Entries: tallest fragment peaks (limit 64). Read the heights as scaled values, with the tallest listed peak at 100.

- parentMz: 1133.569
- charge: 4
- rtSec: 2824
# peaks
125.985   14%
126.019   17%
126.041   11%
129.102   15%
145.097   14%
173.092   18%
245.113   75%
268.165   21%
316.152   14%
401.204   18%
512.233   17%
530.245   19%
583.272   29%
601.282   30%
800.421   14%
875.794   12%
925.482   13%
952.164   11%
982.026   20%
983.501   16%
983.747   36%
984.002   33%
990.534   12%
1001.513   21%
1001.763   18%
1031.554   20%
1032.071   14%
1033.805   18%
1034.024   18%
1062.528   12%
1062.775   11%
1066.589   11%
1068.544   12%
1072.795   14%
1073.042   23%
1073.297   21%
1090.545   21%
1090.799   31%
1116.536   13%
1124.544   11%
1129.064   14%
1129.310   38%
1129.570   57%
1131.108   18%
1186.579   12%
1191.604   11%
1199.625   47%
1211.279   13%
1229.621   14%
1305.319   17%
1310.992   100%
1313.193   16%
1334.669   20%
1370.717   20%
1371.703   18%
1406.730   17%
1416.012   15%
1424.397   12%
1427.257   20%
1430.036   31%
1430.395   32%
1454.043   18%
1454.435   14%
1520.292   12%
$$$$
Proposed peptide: ATLDEAPMAYKDGESVLDNIHETAEIVERIRPVYNFKAPE - 90%
Mods: none | Bonds covered: 15 of 39 | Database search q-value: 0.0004 | Protein match: 3'-phosphate/5'-hydroxy nucleic acid ligase (Amuc_0909, B2UQK6) | Protein positions: 332-371
Fragment matches: 145.097 a2 | 173.092 b2 | 245.113 y2 | 268.165 b3-H2O | 316.152 y3 | 401.204 b4 | 512.233 b5-H2O | 530.245 b5 | 583.272 b6-H2O | 601.282 b6 | 875.794 y22+++ | 1066.589 y18++ | 1090.545 y38++++ | 1090.799 y38++++ M+1 | 1129.064 prec-H2O++++ | 1129.310 prec-NH3++++ | 1129.570 prec-NH3++++ M+1 | 1131.108 y19++ | 1199.625 y20++ | 1211.279 y31+++ | 1310.992 y34+++ | 1313.193 y22++ | 1334.669 y35+++ | 1370.717 y23++ | 1416.012 y37+++ | 1427.257 y24++ | 1520.292 y26++

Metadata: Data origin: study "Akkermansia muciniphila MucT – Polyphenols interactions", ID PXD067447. Source organism: Akkermansia muciniphila ATCC BAA-835. The peptides result from digestion with trypsin. The instrument in this experiment was Orbitrap Exploris 480; ions were fragmented by HCD.